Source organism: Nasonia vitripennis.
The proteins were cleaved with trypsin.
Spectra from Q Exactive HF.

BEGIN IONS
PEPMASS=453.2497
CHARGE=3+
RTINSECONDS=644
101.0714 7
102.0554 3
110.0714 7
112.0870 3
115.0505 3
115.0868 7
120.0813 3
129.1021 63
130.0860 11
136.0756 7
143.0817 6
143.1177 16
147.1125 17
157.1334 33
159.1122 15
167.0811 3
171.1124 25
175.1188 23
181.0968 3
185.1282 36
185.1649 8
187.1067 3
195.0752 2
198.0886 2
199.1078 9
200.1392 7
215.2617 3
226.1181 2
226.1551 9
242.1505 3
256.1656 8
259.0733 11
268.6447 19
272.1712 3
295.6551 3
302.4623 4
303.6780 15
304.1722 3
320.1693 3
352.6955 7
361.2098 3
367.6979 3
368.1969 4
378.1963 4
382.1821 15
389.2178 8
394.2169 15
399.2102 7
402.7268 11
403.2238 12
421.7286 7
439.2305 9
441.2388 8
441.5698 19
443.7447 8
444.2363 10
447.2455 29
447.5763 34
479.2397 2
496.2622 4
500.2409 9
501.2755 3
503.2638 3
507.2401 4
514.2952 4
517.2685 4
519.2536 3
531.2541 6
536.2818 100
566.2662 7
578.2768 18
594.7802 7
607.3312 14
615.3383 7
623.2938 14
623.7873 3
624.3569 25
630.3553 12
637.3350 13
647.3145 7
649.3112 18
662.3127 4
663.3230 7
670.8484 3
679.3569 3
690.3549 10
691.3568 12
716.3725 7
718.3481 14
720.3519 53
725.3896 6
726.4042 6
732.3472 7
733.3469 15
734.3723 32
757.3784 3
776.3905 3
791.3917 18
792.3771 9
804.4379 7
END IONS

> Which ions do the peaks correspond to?
175.1188 y1 +R | 439.2305 y3 +TY | 536.2818 y4 +P | 268.6447 y4^2 | 637.3350 y5 +T | 367.6979 y6^2 +P | 615.3383 y10^2 | 399.2102 b3 +QNR | 496.2622 b4 +P | 624.3569 b5 +K | 361.2098 b6^2 +P | 320.1693 y2-H2O | 519.2536 y4-NH3 | 716.3725 y6-H2O | 382.1821 b3-NH3 | 479.2397 b4-NH3 | 607.3312 b5-NH3 | 303.6780 b5-H2O^2 | 304.1722 b5-NH3^2 | 352.6955 b6-NH3^2 | 804.4379 b7-H2O | 402.7268 b7-H2O^2 | 403.2238 b7-NH3^2 | 101.0714 a1 | 447.2455 precursor-H2O^3 | 447.5763 precursor-NH3^3 | 112.0870 imm. R-NH3 | 136.0756 imm. Y

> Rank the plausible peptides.
#1 QNRPKPTPTYR: 0.99

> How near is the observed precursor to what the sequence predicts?
Error in ppm: +0.8 (calculated m/z 453.2494).

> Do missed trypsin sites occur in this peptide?
It has none.

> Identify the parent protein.
Dystroglycan 1 (A0A7M7QWC8), residues 1337 to 1347; it is shared, with other genes numbering 1.

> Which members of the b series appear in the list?
b3, b4, b5 and b6.